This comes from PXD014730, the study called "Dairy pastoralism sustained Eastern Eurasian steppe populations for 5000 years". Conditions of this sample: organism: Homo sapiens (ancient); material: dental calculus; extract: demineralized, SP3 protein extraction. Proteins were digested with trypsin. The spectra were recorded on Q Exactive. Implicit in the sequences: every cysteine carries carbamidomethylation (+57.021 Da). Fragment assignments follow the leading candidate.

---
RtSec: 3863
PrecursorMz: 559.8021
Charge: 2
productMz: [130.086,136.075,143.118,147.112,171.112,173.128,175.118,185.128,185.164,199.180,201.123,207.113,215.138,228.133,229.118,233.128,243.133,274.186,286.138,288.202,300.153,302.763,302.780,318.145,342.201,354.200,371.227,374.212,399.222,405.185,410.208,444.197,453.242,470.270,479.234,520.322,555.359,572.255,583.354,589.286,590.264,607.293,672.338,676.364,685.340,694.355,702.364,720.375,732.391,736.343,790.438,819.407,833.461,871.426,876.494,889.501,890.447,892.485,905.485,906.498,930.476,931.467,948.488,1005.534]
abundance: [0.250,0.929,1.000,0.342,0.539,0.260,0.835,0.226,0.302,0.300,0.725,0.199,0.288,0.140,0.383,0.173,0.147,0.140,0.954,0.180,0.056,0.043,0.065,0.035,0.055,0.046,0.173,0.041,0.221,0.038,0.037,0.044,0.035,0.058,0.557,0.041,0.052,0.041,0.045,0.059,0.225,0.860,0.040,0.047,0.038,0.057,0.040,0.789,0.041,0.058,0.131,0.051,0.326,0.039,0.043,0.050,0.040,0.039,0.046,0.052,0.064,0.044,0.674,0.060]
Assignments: y1 = 175.118, y4 = 479.234, y5 = 607.293, y6 = 720.375, y7 = 833.461, y8 = 948.488, b2 = 171.112, b3 = 286.138, b4 = 399.222, y3-17 = 405.185, y5-17 = 590.264, y8-18 = 930.476, y8-17 = 931.467, a2 = 143.118, a4 = 371.227, int ID-28 = 201.123, int ID = 229.118, int IDL = 342.201
Best match: GIDLIQGW(kyn)GR (confidence 85%)
Modifications: oxidation to kynurenine on W8
Calculated monoisotopic mass: 1117.5880 Da
Precursor error: +1.5 ppm
Intensity explained: 61%
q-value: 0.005
Order not shown by the fragments: G1-I2, G7-G9